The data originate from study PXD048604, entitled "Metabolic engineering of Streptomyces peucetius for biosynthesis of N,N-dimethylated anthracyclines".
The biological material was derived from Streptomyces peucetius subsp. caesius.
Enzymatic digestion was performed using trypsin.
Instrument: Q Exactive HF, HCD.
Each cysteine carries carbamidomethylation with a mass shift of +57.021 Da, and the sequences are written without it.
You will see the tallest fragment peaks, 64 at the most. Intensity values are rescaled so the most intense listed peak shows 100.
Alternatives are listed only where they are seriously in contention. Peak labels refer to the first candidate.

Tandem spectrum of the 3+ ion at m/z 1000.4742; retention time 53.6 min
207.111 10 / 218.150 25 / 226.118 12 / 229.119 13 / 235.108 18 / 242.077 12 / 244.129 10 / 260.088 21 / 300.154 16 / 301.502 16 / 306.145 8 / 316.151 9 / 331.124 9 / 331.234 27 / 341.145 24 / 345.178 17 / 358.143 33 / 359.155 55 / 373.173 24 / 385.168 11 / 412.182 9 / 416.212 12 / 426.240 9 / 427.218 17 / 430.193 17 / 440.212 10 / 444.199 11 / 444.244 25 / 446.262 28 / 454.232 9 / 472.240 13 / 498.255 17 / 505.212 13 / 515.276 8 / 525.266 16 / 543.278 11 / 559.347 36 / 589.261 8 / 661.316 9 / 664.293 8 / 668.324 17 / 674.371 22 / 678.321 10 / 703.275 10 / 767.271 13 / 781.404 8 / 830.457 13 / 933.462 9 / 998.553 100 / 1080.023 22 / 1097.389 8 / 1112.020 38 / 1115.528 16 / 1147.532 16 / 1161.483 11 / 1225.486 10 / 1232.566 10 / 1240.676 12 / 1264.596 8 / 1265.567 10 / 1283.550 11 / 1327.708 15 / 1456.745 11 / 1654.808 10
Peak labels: 218.150 (y2); 331.234 (y3); 446.262 (y4); 559.347 (y5); 674.371 (y6); 830.457 (y8); 998.553 (y10); 1240.676 (y12); 1327.708 (y13); 1456.745 (y14); 933.462 (y17^2); 1112.020 (y20^2); 1147.532 (y21^2); 1264.596 (y23^2); 244.129 (b3); 359.155 (b4); 472.240 (b5); 543.278 (b6); 1080.023 (y20-CH4SO^2); 226.118 (b3-H2O); 341.145 (b4-H2O); 454.232 (b5-H2O); 525.266 (b6-H2O); 444.244 (a5); 207.111 (int(AY-CO)); 229.119 (int(DI)); 235.108 (int(AY)); 242.077 (int(GSD-H2O)); 260.088 (int(GSD)); 300.154 (int(DIA)); 306.145 (int(AYA)); 316.151 (int(SDI)); 331.124 (int(ESN)); 358.143 (int(PME)); 373.173 (int(GSDI)); 440.212 (int(PAGVD)); 505.212 (int(PMEF)); 767.271 (int(PMEFM[+15.9949]D))
Likeliest peptide: VGSDIAYAPMEFM[+15.9949]DESNKPAGVDIDIAK (prob. 0.80); alternatively VGSDIAYAPM[+15.9949]EFMDESNKPAGVDIDIAK (prob. 0.20)